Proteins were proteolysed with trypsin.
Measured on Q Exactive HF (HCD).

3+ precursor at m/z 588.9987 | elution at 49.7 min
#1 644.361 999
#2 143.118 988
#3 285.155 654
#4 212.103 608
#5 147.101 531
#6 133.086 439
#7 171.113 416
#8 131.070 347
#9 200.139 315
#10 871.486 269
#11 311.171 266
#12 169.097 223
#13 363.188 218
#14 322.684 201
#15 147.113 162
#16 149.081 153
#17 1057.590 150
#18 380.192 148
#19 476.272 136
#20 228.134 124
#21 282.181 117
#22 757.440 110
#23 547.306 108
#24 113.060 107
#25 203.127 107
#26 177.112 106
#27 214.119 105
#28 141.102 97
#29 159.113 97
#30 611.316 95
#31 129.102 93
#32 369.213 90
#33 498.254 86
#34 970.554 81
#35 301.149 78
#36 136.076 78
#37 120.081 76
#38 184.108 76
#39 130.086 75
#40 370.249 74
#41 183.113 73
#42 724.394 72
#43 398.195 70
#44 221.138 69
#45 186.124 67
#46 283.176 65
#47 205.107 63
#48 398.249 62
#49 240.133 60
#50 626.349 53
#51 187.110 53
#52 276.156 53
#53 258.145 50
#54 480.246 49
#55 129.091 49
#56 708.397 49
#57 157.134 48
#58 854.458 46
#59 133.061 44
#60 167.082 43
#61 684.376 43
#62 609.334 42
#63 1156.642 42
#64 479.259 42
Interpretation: GINLPNVSVNLPALSEK (99%)
PTMs: none; Elemental formula: C78H133N21O25; Monoisotopic mass: 1763.9781 Da; Error: -2.2 ppm; Backbone bonds with an ion: 14 of 16; Precursor neutral mass: 1763.974 Da; Order taken from the database: G1-I2, P5-N6
Peak annotations:
mz,ion
644.361,y6
143.118,a2
285.155,b3
212.103,int(PN)
171.113,b2
200.139,int(IN-CO)
871.486,y8
311.171,int(PNV)
169.097,int(PA)
363.188,y3
322.684,y6^2
147.113,y1
1057.590,y10
476.272,y4
228.134,int(IN)
282.181,int(LPA)
757.440,y7
547.306,y5
214.119,int(NV)
141.102,int(PA-CO)
611.316,int(PNVSVN)
129.102,y1-H2O
369.213,int(PALS)
498.254,int(PALSE)
970.554,y9
301.149,int(NVS)
184.108,int(PN-CO)
130.086,y1-NH3
186.124,int(NV-CO)
626.349,y6-H2O
276.156,y2
258.145,y2-H2O
708.397,b7
854.458,y8-NH3
684.376,y13^2
609.334,b6
1156.642,y11